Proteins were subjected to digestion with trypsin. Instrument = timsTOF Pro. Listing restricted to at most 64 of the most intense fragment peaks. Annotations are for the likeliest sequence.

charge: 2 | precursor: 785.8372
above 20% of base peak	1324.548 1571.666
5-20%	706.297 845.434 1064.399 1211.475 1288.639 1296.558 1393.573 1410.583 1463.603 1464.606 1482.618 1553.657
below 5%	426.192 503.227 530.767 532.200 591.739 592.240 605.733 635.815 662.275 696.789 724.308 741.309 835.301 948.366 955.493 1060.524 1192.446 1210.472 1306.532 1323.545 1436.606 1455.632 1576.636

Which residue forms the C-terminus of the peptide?
The residue is alanine (A).

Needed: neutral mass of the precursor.
1569.660 Da, from (m/z − 1.00728) × 2.

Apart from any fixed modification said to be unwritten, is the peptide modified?
Negative.

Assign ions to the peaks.
y13+ at 1455.632, b8+ at 948.366, b9++ at 532.200, b10+ at 1210.472, b10++ at 605.733, b11+ at 1323.545, b11++ at 662.275, b12+ at 1410.583, b13++ at 741.309, b10-H2O+ at 1192.446, b11-NH3+ at 1306.532, b12-H2O++ at 696.789, b13-H2O+ at 1463.603, int HHID at 503.227, b13-H2O+ 13C at 1464.606

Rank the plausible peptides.
#1 DDDTNHHIDFISAA (99%)

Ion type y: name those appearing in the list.
y13.

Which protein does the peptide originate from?
Ubiquitin-activating enzyme E1 1 (PDIGIT_LOCUS1867, A0A9W4U4U1), residues 831 to 844.

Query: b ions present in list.
b8, b9, b10, b11, b12 and b13.

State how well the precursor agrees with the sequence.
Against the calculated m/z of 785.8421, the error is -6.2 ppm.